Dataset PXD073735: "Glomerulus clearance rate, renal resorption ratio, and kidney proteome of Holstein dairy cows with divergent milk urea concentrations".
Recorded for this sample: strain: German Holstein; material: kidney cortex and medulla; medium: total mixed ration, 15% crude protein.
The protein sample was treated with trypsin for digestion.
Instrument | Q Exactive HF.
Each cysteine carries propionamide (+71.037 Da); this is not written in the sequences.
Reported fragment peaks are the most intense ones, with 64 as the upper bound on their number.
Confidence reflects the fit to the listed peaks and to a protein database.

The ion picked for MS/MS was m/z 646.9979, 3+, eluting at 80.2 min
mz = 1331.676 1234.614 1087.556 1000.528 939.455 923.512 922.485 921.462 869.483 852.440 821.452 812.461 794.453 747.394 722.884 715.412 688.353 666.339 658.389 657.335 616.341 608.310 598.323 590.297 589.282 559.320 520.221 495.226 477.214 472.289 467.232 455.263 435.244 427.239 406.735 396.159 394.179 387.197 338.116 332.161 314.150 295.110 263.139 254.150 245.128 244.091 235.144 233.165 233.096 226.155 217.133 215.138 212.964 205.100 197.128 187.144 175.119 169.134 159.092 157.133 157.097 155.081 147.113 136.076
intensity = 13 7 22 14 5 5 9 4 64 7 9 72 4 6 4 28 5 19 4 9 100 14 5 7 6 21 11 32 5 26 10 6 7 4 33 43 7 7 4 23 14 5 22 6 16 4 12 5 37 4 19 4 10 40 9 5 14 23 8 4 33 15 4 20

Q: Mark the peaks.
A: 175.119 = y1 | 472.289 = y4 | 559.320 = y5 | 616.341 = y6 | 715.412 = y7 | 812.461 = y8 | 406.735 = y8(2+) | 869.483 = y9 | 435.244 = y9(2+) | 1000.528 = y10 | 1087.556 = y11 | 1234.614 = y12 | 1331.676 = y13 | 666.339 = y13(2+) | 722.884 = y14(2+) | 233.096 = b2 | 396.159 = b3 | 495.226 = b4 | 608.310 = b5 | 852.440 = b7 | 939.455 = b8 | 455.263 = y4-NH3 | 598.323 = y6-H2O | 794.453 = y8-H2O | 657.335 = y13-H2O(2+) | 477.214 = b4-H2O | 590.297 = b5-H2O | 921.462 = b8-H2O | 205.100 = a2 | 467.232 = a4 | 155.081 = internal GP | 157.097 = internal VG | 169.134 = internal PV-CO | 197.128 = internal PV | 217.133 = internal PF-CO | 235.144 = internal YV-CO | 245.128 = internal PF | 254.150 = internal GPV | 263.139 = internal YV | 295.110 = internal MY | 314.150 = internal PFS-H2O | 332.161 = internal PFS | 394.179 = internal MYV | 520.221 = internal PFSMG | 136.076 = Imm-Y

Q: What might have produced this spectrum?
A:
1) TMYVIPFSMGPVGSPLSR - very strong, 99%

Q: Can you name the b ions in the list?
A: b2, b3, b4, b5, b7 and b8.